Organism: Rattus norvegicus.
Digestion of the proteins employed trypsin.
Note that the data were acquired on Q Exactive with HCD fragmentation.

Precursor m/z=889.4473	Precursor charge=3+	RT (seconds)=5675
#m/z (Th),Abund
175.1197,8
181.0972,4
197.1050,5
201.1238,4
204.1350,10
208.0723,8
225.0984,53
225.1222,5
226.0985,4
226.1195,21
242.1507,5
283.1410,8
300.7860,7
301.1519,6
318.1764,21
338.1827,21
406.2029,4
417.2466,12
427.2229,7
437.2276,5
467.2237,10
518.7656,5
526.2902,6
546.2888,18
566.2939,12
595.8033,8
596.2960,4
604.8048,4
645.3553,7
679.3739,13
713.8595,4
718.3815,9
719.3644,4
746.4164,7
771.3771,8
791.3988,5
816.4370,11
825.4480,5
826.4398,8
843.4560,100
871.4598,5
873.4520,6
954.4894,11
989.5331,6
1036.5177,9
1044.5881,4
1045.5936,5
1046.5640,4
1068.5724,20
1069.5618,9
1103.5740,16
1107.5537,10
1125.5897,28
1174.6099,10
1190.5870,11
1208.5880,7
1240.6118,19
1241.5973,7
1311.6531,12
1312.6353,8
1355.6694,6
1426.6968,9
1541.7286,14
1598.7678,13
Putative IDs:
1. SHIEVIHGYATFADGPQPTVEVNGK 0.99
Modifications: none | Monoisotopic mass: 2665.3136 Da | Precursor error: +2.4 ppm | Bonds covered: 21 of 24 | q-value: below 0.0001 | From protein: Glutathione reductase (Gsr, A0A8I6A0A3) | Species: Rattus norvegicus | Order not shown by the fragments: S1-H2, P16-Q17, G24-K25
What each peak is: y2 +GK (204.1350), y3 +N (318.1764), y4 +V (417.2466), y5 +E (546.2888), y6 +V (645.3553), y7 +T (746.4164), y8 +P (843.4560), y10 +PQ (1068.5724), y11 +G (1125.5897), y12 +D (1240.6118), y13 +A (1311.6531), b2 +SH (225.0984), b3 +I (338.1827), b4 +E (467.2237), b5 +V (566.2939), b6 +I (679.3739), b7 +H (816.4370), b8 +G (873.4520), b8 2+ (437.2276), b9 +Y (1036.5177), b9 2+ (518.7656), b10 +A (1107.5537), b11 +T (1208.5880), b11 2+ (604.8048), b12 +F (1355.6694), b13 +A (1426.6968), b13 2+ (713.8595), b14 +D (1541.7286), b14 2+ (771.3771), b15 +G (1598.7678), y3-NH3 (301.1519), y8-H2O (825.4480), y8-NH3 (826.4398), y9-NH3 (954.4894), b11-H2O (1190.5870), b11-H2O 2+ (595.8033), a2 (197.1050), TV internal (201.1238), PQ internal (226.1195), GPQ internal (283.1410), PTVEV internal (526.2902)